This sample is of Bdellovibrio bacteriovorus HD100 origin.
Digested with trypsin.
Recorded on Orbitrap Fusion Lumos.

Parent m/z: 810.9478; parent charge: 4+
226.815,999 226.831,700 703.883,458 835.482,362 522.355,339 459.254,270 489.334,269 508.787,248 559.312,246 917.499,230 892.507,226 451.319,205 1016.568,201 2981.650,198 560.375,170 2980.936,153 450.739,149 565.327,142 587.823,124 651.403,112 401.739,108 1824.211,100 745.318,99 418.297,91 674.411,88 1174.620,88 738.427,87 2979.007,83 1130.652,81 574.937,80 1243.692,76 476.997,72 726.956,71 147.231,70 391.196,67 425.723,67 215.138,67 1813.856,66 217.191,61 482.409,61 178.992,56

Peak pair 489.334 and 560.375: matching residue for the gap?
Gap: 71.041 | Match: alanine (A) | Residue mass: 71.037

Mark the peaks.
451.319 y1; 522.355 y2; 651.403 y3; 738.427 y4; 835.482 y5; 892.507 y6; 559.312 y8^2; 1174.620 y9; 587.823 y9^2; 418.297 b1; 489.334 b2; 560.375 b3; 674.411 b4; 917.499 b6; 1016.568 b7; 1243.692 b9; 391.196 int(LNY)

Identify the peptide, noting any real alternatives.
(+304.21)-LAANQDVLNYLTLVAYGPQGPSEAK(+304.21) [99%]